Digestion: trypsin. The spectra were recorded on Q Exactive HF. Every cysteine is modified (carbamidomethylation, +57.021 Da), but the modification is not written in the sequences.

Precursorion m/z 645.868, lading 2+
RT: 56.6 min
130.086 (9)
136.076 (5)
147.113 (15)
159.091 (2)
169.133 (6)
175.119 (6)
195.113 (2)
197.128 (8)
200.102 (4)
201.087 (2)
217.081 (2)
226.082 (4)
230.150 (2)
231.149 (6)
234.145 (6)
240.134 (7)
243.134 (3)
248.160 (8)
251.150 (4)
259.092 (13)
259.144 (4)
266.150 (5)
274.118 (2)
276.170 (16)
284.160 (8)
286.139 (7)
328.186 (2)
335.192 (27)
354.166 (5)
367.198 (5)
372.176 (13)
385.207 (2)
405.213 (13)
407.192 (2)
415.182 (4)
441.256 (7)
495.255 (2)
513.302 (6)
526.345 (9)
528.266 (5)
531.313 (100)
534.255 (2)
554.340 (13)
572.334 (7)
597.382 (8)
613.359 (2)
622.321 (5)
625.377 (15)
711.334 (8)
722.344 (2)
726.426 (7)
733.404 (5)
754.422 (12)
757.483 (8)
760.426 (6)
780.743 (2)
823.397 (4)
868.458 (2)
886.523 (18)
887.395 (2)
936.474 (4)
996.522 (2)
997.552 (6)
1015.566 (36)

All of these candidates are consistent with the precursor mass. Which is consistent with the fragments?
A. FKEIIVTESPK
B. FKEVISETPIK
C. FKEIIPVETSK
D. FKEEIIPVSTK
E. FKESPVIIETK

Option D: FKEEIIPVSTK.

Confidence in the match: 99%
Explained peaks: {"y1-NH3": 130.086, "y1": 147.113, "int. PV-CO": 169.133, "int. PV": 197.128, "y2-H2O": 230.150, "int. EI": 243.134, "y2": 248.160, "int. EE": 259.092, "b2-NH3": 259.144, "int. PVS-H2O": 266.150, "b2": 276.170, "int. PVS": 284.160, "y3": 335.192, "int. EEI-H2O": 354.166, "int. EEI": 372.176, "int. PVST": 385.207, "b3": 405.213, "y5-H2O": 513.302, "y5": 531.313, "b4": 534.255, "y10++": 572.334, "y7": 757.483, "b6": 760.426, "y8": 886.523, "y9-H2O": 997.552, "y9": 1015.566}